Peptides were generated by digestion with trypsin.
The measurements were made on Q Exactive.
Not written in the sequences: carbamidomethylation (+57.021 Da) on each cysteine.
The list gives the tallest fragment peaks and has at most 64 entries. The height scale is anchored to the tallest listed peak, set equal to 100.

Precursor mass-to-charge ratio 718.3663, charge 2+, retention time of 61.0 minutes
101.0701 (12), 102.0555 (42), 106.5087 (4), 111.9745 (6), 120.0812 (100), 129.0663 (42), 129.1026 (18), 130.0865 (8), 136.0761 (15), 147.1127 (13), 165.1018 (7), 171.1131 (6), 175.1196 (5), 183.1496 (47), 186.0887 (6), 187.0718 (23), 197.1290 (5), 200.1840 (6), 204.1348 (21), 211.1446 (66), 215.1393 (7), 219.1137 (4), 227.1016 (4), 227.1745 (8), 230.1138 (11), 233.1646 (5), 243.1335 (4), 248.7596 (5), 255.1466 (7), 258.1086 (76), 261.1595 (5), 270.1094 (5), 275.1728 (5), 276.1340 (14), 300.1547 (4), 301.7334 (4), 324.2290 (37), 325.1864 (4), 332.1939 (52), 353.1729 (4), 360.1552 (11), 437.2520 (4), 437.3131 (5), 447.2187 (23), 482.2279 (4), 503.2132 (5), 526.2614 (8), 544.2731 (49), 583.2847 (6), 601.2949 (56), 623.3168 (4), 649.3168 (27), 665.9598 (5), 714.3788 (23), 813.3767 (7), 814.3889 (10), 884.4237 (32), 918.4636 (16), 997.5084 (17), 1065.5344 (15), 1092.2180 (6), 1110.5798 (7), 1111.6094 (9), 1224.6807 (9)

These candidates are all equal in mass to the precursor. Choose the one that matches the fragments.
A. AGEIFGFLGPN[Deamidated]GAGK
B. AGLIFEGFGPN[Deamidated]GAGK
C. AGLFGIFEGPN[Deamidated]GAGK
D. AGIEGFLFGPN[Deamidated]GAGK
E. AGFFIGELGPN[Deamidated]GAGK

A, which is AGEIFGFLGPN[Deamidated]GAGK.

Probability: 99%
Peak annotations: y1 = 147.1127, y2 = 204.1348, y3 = 275.1728, y4 = 332.1939, y5 = 447.2187, y6 = 544.2731, y7 = 601.2949, y8 = 714.3788, y10 = 918.4636, y11 = 1065.5344, b2 = 129.0663, b3 = 258.1086, y1-H2O = 129.1026, y1-NH3 = 130.0865, a2 = 101.0701, a3 = 230.1138, LG internal = 171.1131, GAG internal = 186.0887, GE internal = 187.0718, EI-CO internal = 215.1393, IF-CO internal = 233.1646, EI internal = 243.1335, IF internal = 261.1595, GPN[Deamidated] internal = 270.1094, GEI internal = 300.1547, imm(E) = 102.0555, imm(F) = 120.0812